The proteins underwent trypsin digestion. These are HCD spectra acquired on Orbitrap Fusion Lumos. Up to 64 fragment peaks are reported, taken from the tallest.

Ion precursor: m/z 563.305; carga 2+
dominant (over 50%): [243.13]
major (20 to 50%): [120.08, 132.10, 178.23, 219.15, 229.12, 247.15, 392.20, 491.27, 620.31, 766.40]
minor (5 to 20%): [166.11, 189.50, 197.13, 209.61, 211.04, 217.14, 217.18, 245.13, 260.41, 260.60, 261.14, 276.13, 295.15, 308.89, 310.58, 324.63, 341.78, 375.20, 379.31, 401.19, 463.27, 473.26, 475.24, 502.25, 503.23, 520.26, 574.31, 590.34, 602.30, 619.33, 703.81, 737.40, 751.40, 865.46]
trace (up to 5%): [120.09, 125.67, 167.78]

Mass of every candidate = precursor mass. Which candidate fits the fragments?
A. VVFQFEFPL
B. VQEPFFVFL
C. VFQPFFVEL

Answer: C

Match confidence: 99%
Assigned peaks: 132.10 y1 | 261.14 y2 | 751.40 y6 | 247.15 b2 | 375.20 b3 | 619.33 b5 | 766.40 b6 | 865.46 b7 | 243.13 y2-H2O | 602.30 b5-NH3 | 219.15 a2 | 217.14 internal PF-CO | 229.12 internal VE | 245.13 internal PF | 276.13 internal FQ | 295.15 internal FF | 392.20 internal PFF | 491.27 internal PFFV | 520.26 internal FQPF | 620.31 internal PFFVE | 120.08 Imm-F